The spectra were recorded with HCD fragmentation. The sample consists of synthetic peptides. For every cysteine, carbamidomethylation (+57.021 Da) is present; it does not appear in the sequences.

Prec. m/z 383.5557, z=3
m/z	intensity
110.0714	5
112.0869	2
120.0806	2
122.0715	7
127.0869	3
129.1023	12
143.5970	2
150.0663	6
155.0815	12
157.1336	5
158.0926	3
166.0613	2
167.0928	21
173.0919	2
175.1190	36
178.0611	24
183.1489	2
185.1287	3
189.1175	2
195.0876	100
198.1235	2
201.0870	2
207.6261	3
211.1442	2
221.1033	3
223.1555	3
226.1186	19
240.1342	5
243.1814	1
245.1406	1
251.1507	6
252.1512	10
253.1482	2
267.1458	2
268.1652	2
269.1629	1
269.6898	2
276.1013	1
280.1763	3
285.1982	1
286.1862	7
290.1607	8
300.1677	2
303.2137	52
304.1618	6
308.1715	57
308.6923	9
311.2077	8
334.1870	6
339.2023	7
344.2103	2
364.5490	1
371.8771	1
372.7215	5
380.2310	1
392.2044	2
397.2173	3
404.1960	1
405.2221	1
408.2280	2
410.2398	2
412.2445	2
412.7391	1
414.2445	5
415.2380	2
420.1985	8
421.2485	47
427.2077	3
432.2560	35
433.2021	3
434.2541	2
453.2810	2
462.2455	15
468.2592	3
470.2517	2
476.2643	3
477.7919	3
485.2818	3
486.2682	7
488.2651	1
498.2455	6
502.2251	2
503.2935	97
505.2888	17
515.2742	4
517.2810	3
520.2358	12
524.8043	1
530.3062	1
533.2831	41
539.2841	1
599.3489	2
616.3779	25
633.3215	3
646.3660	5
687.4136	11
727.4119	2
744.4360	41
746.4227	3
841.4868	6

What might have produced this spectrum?
GHLPGALAEKR (0.99)

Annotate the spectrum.
b2 = 195.0876, y4 = 503.2935, b3 = 308.1715, y2 = 303.2137, y8^2+ = 421.2485, b6 = 533.2831, y7 = 744.4360, y1 = 175.1190, y3 = 432.2560, y5 = 616.3779, a2 = 167.0928, int(PGA) = 226.1186, a6 = 505.2888, b5 = 462.2455, int(PG) = 155.0815, y6 = 687.4136, y4^2+ = 252.1512, y5^2+ = 308.6923, b3-H2O = 290.1607, y2-NH3 = 286.1862, y4-NH3 = 486.2682, int(LPGA) = 339.2023, y8 = 841.4868, int(HL) = 251.1507, b7 = 646.3660, imm. H = 110.0714, y3-H2O = 414.2445, y7^2+ = 372.7215, int(AL-CO) = 157.1336, b6-H2O = 515.2742, y3-H2O^2+ = 207.6261, int(AL) = 185.1287, int(HL-CO) = 223.1555, y4-H2O = 485.2818, int(PG-CO) = 127.0869, y1-NH3 = 158.0926, a3 = 280.1763, y9^2+ = 477.7919, y7-NH3 = 727.4119, y6^2+ = 344.2103, int(LP-CO) = 183.1489, int(AE-CO) = 173.0919, int(LPG) = 268.1652, y5-NH3 = 599.3489, int(PGALA) = 410.2398, a5 = 434.2541, int(LP) = 211.1442, imm. R-NH3 = 112.0869, b6^2+ = 267.1458, y8-H2O^2+ = 412.2445, int(AE) = 201.0870, y2-NH3^2+ = 143.5970, b4 = 405.2221, int(PGALAE) = 539.2841, y10^3+ = 364.5490, y8-NH3^2+ = 412.7391